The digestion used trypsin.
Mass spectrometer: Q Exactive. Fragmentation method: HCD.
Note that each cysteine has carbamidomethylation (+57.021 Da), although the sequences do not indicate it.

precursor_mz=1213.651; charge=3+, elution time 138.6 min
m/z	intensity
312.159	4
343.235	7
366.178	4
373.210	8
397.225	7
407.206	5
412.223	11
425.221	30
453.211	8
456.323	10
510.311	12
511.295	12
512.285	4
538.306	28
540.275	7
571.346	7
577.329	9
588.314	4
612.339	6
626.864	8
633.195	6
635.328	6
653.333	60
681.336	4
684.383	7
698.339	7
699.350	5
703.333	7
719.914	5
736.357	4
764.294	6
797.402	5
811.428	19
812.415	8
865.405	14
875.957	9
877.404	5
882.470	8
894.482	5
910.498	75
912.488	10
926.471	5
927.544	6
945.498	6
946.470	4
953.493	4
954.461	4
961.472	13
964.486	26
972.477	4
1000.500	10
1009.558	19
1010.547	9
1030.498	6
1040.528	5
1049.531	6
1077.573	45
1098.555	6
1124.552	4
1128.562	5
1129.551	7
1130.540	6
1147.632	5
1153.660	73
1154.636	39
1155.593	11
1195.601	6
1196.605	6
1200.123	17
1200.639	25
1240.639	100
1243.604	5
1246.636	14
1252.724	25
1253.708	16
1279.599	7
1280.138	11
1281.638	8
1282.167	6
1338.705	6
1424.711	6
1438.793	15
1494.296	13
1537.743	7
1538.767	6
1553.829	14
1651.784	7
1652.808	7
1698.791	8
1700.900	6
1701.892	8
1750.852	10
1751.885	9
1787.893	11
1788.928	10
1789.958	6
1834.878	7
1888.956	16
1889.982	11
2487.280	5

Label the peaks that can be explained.
1240.639 b11, 1153.660 y10, 653.333 b6, 1077.573 b10, 425.221 b4, 538.306 b5, 964.486 b9, 1252.724 y11, 1200.123 y22(2+), 1888.956 y17, 1438.793 y13, 865.405 b8, 1553.829 y14, 961.472 b18-17(2+), 412.223 int. PSLN, 456.323 y4, 875.957 b16(2+), 577.329 y10(2+), 453.211 int. SHID, 1701.892 y15 iso1, 626.864 y11(2+), 698.339 int. PEKLDD, 343.235 y3, 571.346 y5, 1424.711 b13, 612.339 int. PSLNVT, 1700.900 y15, 927.544 y8, 719.914 y13(2+), 1243.604 b23(2+), 894.482 y16(2+), 926.471 b17(2+), 407.206 b4-18, 946.470 b9-18, 366.178 int. HID, 312.159 int. PDV

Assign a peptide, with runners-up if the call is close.
SLSHIDPDVLYPSLNVTSFDSVVPEKLDDLVPK
Posterior probability: 99%